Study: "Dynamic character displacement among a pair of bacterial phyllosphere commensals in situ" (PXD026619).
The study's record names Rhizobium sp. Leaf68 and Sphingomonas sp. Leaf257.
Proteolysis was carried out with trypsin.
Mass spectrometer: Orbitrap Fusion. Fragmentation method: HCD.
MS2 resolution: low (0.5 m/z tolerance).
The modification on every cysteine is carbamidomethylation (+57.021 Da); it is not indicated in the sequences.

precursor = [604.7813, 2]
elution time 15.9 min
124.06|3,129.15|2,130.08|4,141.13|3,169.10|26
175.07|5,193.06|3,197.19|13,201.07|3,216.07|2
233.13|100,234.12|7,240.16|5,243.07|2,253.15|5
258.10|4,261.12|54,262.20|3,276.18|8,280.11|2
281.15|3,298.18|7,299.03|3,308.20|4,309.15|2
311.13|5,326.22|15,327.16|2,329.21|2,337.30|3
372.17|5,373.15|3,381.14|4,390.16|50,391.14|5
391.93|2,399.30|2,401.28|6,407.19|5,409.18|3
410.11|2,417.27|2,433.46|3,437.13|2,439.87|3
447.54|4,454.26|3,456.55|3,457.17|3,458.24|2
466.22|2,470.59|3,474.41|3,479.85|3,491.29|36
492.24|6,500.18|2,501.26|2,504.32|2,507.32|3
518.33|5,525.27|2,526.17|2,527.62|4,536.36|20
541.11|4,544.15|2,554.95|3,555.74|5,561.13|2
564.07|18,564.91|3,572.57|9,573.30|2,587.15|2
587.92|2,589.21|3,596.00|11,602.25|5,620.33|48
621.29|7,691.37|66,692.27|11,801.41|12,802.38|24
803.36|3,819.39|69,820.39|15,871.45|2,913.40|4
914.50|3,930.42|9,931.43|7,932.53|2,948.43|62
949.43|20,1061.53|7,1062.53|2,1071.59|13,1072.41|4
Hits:
1. M[Oxidation]LEQAETNTR [secure, 99%]
Modified residues: oxidation on M1; Chemical formula: C47H81N15O20S; Mass error: -1.9 ppm; Cleavages seen: 8 of 9; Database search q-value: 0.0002; Order not shown by the fragments: T7-N8
Marked peaks: 233.13 = a2, 819.39 = y7, 691.37 = y6, 948.43 = y8, 261.12 = b2, 390.16 = b3 or y3, 620.33 = y5, 491.29 = y4, 802.38 = b7-NH3 or y7-NH3, 949.43 = y8 isotope, 820.39 = y7 isotope, 801.41 = y7-H2O or b7-H2O, 692.27 = y6 isotope, 596.00 = prec-H2O²⁺, 930.42 = y8-H2O, 276.18 = y2, 621.29 = y5 isotope, 1061.53 = y9, 492.24 = y4 isotope, 518.33 = b4, 602.25 = y5-H2O, 175.07 = y1, 589.21 = b5, 501.26 = b4-NH3, 243.07 = b2-H2O, 1062.53 = y9 isotope, 500.18 = b4-H2O